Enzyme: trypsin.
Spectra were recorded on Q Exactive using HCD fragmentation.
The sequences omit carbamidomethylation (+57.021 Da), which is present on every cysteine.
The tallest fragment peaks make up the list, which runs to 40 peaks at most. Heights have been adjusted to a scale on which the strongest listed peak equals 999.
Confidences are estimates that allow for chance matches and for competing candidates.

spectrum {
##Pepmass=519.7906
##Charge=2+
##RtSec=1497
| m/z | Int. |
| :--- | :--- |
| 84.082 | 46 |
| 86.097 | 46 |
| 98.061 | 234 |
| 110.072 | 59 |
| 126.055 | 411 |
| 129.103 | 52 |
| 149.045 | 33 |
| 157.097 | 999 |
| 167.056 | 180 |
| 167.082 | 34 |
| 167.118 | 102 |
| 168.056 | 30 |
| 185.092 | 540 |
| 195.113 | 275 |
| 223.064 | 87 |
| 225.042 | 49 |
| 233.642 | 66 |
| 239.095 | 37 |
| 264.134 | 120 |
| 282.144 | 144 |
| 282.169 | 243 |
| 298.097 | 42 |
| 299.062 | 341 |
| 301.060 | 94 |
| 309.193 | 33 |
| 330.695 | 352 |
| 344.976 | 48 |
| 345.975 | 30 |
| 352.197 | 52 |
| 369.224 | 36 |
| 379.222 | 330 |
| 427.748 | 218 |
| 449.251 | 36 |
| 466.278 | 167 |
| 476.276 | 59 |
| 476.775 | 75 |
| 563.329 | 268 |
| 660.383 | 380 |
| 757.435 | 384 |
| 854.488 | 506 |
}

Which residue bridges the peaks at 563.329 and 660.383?
The peaks are 97.054 apart, matching proline (P) with residue mass 97.053.

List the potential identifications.
SPPPPPPPPR, probability 0.99

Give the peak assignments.
a2 at 157.097, b2-18 at 167.082, internal-PP-28 at 167.118, b2 at 185.092, internal-PP at 195.113, b3-18 at 264.134, b3 at 282.144, y5^2 at 282.169, y6^2 at 330.695, y3-17 at 352.197, y3 at 369.224, y7^2 at 379.222, y8^2 at 427.748, y4-17 at 449.251, y4 at 466.278, y9^2 at 476.276, y5 at 563.329, y6 at 660.383, y7 at 757.435, y8 at 854.488

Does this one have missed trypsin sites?
It has none.

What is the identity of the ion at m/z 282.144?
The peak at m/z 282.144 is b3: the first 3 residues (SPP), charge 1+.

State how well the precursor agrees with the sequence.
The m/z calculates to 519.7902, so the error is +0.8 ppm.

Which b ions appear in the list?
b2 and b3.